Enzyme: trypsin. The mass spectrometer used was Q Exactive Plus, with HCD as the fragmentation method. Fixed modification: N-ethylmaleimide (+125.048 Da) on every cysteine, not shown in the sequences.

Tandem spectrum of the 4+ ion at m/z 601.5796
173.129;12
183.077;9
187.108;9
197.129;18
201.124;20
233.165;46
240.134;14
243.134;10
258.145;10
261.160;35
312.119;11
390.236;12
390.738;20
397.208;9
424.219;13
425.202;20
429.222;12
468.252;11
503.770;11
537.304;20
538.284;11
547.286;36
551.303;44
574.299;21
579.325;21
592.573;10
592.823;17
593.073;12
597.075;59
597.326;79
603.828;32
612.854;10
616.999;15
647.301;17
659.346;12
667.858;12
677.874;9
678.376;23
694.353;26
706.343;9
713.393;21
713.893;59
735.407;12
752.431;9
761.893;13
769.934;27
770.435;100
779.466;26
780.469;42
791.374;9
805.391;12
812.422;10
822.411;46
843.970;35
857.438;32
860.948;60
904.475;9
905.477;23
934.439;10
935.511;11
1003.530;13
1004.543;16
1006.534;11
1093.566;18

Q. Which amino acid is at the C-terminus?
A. K, that is, lysine.

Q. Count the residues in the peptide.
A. It has 21 residues.

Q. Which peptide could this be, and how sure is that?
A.
#1 QAELLKPTSTQISAIQDFREK [99%]

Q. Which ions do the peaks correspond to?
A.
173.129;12 int(IS-28)
183.077;9 b2-17
187.108;9 none
197.129;18 none
201.124;20 int(IS)
233.165;46 none
240.134;14 none
243.134;10 int(EL)
258.145;10 y2-18
261.160;35 none
312.119;11 b3-17
390.236;12 none
390.738;20 b7^2+
397.208;9 none
424.219;13 b4-18
425.202;20 b4-17
429.222;12 none
468.252;11 y7^2+
503.770;11 y8^2+
537.304;20 b5-18
538.284;11 b5-17
547.286;36 y9^2+
551.303;44 none
574.299;21 y15^3+
579.325;21 y4
592.573;10 none
592.823;17 none
593.073;12 none
597.075;59 parent-18^4+
597.326;79 parent-17^4+
603.828;32 y10^2+
612.854;10 none
616.999;15 y16^3+
647.301;17 none
659.346;12 y11-17^2+
667.858;12 y11^2+
677.874;9 none
678.376;23 none
694.353;26 y5
706.343;9 none
713.393;21 none
713.893;59 none
735.407;12 y19^3+
752.431;9 none
761.893;13 y13^2+
769.934;27 none
770.435;100 none
779.466;26 none
780.469;42 b7
791.374;9 none
805.391;12 y6-17
812.422;10 y14^2+
822.411;46 y6
843.970;35 none
857.438;32 none
860.948;60 y15^2+
904.475;9 b17-17^2+
905.477;23 none
934.439;10 none
935.511;11 none
1003.530;13 none
1004.543;16 none
1006.534;11 y8
1093.566;18 y9

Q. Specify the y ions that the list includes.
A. y4, y5, y6, y7, y8, y9, y10, y11, y13, y14, y15, y16 and y19.

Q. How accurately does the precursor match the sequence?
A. The expected m/z is 601.5774, making the error +3.6 ppm.